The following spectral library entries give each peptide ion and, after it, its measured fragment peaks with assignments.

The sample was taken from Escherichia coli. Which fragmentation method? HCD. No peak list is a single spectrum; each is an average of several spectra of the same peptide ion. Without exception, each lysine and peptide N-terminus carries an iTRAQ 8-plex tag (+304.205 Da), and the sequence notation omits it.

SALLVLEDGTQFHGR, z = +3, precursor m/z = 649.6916
[101.072:17] [Q immonium]
[102.056:14] [E immonium]
[104.054:8]
[110.072:50] [H immonium]
[127.087:14]
[136.077:9]
[141.103:11]
[143.100:9]
[145.101:11]
[147.109:9]
[153.102:7]
[155.082:32]
[163.100:7]
[166.103:15]
[169.098:18]
[175.120:32] [y1]
[183.150:14]
[185.166:9] [int LV-CO]
[201.107:8]
[201.184:24]
[203.119:10]
[203.185:7]
[205.191:8]
[211.145:8]
[213.161:7] [int LV]
[215.140:7] [int LE-CO]
[219.195:25]
[223.202:9]
[232.142:19] [y2]
[243.135:8] [int LE]
[259.094:9]
[282.183:7]
[302.152:7]
[305.212:11] [intact tag]
[323.221:15]
[345.230:7]
[351.685:11]
[352.176:7] [y3-NH3]
[369.202:14] [y3]
[374.233:7]
[392.244:11] [b1]
[445.272:7] [b2-H2O]
[451.318:29]
[463.282:43] [b2]
[516.272:14] [y4]
[518.319:8]
[519.795:9]
[548.370:13] [a3]
[550.388:6]
[576.367:100] [b3]
[605.309:12]
[625.873:7]
[644.332:9] [y5]
[689.451:78] [b4]
[699.408:12]
[702.365:32]
[764.929:7]
[788.521:32] [b5]
[802.400:31] [y7]
[807.494:8]
[917.428:26] [y8]
[1028.464:7] [y9-H2O]
[1046.470:30] [y9]
[1159.558:23] [y10]
Probability: 99%